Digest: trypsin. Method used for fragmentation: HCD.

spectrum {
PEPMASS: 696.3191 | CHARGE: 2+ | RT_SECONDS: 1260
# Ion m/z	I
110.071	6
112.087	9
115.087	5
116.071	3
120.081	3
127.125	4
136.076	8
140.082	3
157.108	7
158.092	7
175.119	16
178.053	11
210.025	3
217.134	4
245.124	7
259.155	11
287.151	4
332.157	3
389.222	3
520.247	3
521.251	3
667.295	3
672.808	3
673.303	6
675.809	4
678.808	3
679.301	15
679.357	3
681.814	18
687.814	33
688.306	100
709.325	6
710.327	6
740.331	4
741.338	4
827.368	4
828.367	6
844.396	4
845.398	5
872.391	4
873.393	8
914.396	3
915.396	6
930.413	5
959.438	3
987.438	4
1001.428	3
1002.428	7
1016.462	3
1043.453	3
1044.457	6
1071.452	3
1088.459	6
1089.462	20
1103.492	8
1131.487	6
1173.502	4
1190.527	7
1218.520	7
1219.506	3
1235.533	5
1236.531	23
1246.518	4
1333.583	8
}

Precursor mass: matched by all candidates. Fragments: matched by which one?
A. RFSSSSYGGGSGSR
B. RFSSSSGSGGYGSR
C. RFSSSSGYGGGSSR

Chosen: C (RFSSSSGYGGGSSR). Totals of matched b and y ions: 9 for A, 8 for B and 11 for C.

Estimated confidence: confident, 99%
Assignments: y1 (175.12) | y6 (520.25) | y8 (740.33) | y9 (827.37) | y10 (914.40) | y11 (1001.43) | y12 (1088.46) | y13 (1235.53) | b7 (709.33) | b8 (872.39) | b11 (1043.45) | y1-H2O (157.11) | y1-NH3 (158.09) | y2-NH3 (245.12) | y3-NH3 (332.16) | b2-NH3 (287.15) | a8 (844.40) | immonium R-NH3 (112.09) | immonium F (120.08) | immonium Y (136.08)